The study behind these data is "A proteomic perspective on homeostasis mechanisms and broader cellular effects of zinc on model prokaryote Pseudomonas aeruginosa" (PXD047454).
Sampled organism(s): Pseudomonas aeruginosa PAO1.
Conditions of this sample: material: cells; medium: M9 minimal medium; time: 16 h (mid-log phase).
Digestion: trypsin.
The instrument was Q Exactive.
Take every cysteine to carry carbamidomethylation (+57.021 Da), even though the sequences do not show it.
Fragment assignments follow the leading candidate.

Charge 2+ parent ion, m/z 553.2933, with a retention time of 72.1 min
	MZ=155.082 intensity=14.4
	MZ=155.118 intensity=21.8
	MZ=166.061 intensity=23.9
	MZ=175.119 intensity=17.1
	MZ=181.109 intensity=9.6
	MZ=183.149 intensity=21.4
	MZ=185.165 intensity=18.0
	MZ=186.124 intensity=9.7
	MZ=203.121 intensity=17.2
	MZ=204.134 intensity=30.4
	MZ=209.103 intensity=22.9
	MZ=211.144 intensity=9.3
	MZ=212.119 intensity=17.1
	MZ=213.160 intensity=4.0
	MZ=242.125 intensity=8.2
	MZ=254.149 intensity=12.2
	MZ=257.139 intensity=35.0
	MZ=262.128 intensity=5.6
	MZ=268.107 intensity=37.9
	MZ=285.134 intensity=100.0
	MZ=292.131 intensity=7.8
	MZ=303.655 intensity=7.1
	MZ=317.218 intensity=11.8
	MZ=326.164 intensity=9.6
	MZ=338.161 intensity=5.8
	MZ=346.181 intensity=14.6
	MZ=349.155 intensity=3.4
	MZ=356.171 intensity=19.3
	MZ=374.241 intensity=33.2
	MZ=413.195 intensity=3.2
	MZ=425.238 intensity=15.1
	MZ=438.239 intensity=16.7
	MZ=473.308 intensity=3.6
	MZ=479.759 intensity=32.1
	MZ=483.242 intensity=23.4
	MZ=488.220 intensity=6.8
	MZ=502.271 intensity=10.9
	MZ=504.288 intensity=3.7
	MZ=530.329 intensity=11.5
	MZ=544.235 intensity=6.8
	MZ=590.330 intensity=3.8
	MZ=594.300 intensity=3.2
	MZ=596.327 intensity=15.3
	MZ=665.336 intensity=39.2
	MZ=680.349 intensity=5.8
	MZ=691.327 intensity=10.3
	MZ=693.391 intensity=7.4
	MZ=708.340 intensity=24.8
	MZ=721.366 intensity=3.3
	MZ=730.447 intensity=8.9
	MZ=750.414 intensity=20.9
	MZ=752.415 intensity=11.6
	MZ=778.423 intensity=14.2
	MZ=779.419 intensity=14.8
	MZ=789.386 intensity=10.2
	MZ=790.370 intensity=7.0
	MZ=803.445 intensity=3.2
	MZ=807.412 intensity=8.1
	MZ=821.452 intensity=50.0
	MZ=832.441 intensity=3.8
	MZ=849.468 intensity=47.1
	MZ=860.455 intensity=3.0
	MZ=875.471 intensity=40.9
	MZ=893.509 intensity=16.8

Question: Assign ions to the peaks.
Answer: 186.124 (y2-H2O); 204.134 (y2); 257.139 (a2); 285.134 (b2); 292.131 (int(AGY)); 317.218 (y3); 338.161 (b3-H2O); 356.171 (b3); 374.241 (y4); 413.195 (b4); 473.308 (y5); 479.759 (y10++); 530.329 (y6); 693.391 (y7); 750.414 (y8); 821.452 (y9)

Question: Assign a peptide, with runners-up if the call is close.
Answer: FHAGYGVGLGK (confidence 99%)
Likely interfering peptide: HAASLNGGVPGVLHGNR, charge 3, m/z 552.63; its peaks: 175.119 (y1); 209.103 (b2); 346.181 (y3); 483.242 (y4); 594.300 (b6); 596.327 (y5); 708.340 (b8); 752.415 (y7); 807.412 (b9); 849.468 (y8)